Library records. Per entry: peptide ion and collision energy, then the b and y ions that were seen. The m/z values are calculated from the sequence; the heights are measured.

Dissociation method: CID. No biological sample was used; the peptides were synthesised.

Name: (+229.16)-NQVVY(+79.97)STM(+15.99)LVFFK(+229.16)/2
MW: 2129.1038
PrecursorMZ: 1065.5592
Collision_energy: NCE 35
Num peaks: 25
344.213 6 b(1)
376.276 22 y(1)
472.272 25 b(2)
515.304 1 y(6)++
523.344 23 y(2)
571.340 31 b(3)
670.409 100 b(4)
769.481 19 y(4)
829.927 2 y(11)++
882.565 14 y(5)
893.956 5 y(12)++
913.438 18 b(5)
1000.470 9 b(6)
1029.600 15 y(6)
1101.518 5 b(7)
1130.648 5 y(7)
1217.680 9 y(8)
1248.553 4 b(8)
1361.637 14 b(9)
1460.710 45 y(9)
1559.778 18 y(10)
1607.774 15 b(11)
1658.847 12 y(11)
1754.843 13 b(12)
1786.905 2 y(12)

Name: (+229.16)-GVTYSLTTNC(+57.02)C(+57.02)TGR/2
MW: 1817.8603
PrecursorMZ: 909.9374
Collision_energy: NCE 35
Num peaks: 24
287.192 28 b(1)
333.188 4 y(3)
386.260 46 b(2)
487.308 46 b(3)
493.219 7 y(4)
650.371 46 b(4)
653.249 11 y(5)
737.403 46 b(5)
767.292 26 y(6)
850.487 59 b(6)
868.340 48 y(7)
951.535 57 b(7)
969.388 63 y(8)
1052.583 15 b(8)
1082.472 37 y(9)
1166.625 30 b(9)
1169.504 100 y(10)
1326.656 13 b(10)
1332.567 52 y(11)
1433.615 91 y(12)
1486.687 7 b(11)
1532.683 28 y(13)
1587.734 11 b(12)
1644.756 20 b(13)

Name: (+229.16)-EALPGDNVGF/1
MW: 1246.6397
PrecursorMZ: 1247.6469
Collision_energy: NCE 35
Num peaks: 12
359.213 5 b(1)
430.250 19 b(2)
543.334 56 b(3)
640.387 3 b(4)
697.408 3 b(5)
705.320 46 y(7)
812.435 100 b(6)
818.404 11 y(8)
889.441 3 y(9)
926.478 25 b(7)
1025.547 46 b(8)
1082.568 31 b(9)